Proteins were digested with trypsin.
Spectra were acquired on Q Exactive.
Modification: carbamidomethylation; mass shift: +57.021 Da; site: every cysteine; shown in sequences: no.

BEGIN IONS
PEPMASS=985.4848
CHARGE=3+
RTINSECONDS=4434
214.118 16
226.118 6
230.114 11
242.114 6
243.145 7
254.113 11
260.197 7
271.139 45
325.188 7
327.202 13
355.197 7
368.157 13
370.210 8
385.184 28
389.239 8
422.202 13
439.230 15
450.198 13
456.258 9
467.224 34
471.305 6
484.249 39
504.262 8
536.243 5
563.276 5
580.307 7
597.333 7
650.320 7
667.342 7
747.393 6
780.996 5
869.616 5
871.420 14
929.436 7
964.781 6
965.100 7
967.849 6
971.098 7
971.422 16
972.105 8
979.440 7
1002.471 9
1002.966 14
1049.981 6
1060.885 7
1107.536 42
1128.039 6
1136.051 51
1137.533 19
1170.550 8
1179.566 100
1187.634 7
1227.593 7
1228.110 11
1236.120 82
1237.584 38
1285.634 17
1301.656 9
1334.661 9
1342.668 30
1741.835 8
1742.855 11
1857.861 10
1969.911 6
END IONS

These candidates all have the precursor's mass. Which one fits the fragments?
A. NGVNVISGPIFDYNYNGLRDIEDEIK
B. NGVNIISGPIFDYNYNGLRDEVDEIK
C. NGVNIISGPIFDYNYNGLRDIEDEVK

A, sequence NGVNVISGPIFDYNYNGLRDIEDEIK.

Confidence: high
Identified fragments: 214.12 int. VN, 242.11 int. SGP, 243.15 a3, 254.11 b3-NH3, 260.20 y2, 271.14 b3, 327.20 int. NVI, 355.20 int. ISGP, 368.16 b4-NH3, 370.21 int. GVNV, 385.18 b4, 389.24 y3, 422.20 y7-H2O^2, 456.26 a5, 467.22 b5-NH3, 484.25 b5, 504.26 y4, 580.31 b6-NH3, 597.33 b6, 667.34 b7-NH3, 871.42 y14^2, 1002.47 y16^2, 1002.97 y16^2+i, 1107.54 y18^2, 1136.05 y19^2, 1170.55 y20-H2O^2, 1179.57 y20^2, 1187.63 y10, 1227.59 y21-NH3^2, 1236.12 y21^2, 1285.63 y22^2, 1301.66 y11, 1342.67 y23^2, 1741.84 y14